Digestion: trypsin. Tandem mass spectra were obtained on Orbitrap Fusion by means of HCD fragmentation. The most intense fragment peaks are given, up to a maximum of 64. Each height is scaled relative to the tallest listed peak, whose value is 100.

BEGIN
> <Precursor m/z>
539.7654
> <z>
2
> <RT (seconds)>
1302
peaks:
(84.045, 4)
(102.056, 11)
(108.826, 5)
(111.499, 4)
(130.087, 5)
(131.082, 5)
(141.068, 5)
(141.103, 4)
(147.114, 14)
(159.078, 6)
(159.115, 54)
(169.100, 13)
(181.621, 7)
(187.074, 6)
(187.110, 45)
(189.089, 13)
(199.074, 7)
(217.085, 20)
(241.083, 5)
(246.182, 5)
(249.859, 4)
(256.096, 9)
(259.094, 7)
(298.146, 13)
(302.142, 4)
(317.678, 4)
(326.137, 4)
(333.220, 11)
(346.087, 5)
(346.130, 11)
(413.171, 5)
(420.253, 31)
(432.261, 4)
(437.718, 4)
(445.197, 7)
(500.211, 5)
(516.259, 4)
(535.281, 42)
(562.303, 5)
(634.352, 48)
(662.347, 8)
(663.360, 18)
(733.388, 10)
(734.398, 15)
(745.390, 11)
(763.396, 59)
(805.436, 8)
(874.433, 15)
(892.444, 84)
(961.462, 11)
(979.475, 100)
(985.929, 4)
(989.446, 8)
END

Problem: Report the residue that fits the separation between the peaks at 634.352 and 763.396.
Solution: Gap 129.044: glutamate (E), residue mass 129.043.

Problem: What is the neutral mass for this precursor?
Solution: 1077.516 Da, i.e. (m/z − 1.00728) × 2.

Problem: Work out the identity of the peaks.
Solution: 979.475 -> y(9) | 892.444 -> y(8) | 763.396 -> y(7) | 159.115 -> a(2) | 634.352 -> y(6) | 187.110 -> b(2) | 535.281 -> y(5) | 420.253 -> y(4) | 217.085 -> int SE | 874.433 -> y(8)-H2O | 147.114 -> y(1) | 189.089 -> int SE-CO | 298.146 -> b(3)-H2O | 169.100 -> b(2)-H2O | 961.462 -> y(9)-H2O | 333.220 -> y(3) | 346.130 -> int SEE | 102.056 -> E immonium | 745.390 -> y(7)-H2O | 445.197 -> b(4) | 199.074 -> int SE-H2O | 259.094 -> int EE | 241.083 -> int EE-H2O | 130.087 -> y(1)-NH3 | 246.182 -> y(2) | 317.678 -> y(6)(2+) | 437.718 -> y(8)-H2O(2+) | 302.142 -> int VDS | 84.045 -> E-H2O immonium

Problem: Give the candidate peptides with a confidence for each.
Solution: VSEEVDSSVK - confident